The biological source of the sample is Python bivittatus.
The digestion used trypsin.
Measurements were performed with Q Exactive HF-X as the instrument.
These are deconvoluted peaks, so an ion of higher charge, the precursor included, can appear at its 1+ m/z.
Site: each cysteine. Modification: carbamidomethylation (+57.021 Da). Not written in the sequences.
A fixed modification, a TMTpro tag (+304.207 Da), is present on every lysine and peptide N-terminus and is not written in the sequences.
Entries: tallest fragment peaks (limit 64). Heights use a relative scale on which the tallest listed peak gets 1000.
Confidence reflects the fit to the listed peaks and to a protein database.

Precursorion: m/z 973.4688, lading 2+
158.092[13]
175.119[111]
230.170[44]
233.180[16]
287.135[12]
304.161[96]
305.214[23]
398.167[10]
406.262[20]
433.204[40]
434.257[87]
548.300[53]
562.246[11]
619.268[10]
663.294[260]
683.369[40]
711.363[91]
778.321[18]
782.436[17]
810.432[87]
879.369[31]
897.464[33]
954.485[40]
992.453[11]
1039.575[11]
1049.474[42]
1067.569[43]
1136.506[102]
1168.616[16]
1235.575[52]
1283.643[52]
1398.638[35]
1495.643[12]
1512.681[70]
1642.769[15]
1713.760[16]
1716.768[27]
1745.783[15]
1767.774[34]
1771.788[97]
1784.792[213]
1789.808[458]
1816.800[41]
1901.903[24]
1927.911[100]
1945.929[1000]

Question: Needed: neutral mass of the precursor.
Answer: The m/z less the proton mass (1.00728), all multiplied by 2, is 1944.923 Da.

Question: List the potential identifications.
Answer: ENYVSGITDTEEER
Chance of being right: 0.99

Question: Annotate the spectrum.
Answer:
158.092: y(1)-17
175.119: y(1)
287.135: y(2)-17
304.161: y(2)
305.214: intact tag
406.262: a(1)
433.204: y(3)
434.257: b(1)
548.300: b(2)
562.246: y(4)
663.294: y(5)
683.369: a(3)
711.363: b(3)
778.321: y(6)
782.436: a(4)
810.432: b(4)
879.369: y(7)
897.464: b(5)
954.485: b(6)
992.453: y(8)
1039.575: a(7)
1049.474: y(9)
1067.569: b(7)
1136.506: y(10)
1168.616: b(8)
1235.575: y(11)
1283.643: b(9)
1398.638: y(12)
1495.643: y(13)-17
1512.681: y(13)
1642.769: b(12)
1945.929: precursor

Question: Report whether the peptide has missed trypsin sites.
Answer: Missed cleavages: none.

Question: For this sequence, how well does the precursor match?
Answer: Calculated m/z: 973.4691; error: -0.3 ppm.

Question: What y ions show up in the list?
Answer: y1, y2, y3, y4, y5, y6, y7, y8, y9, y10, y11, y12 and y13.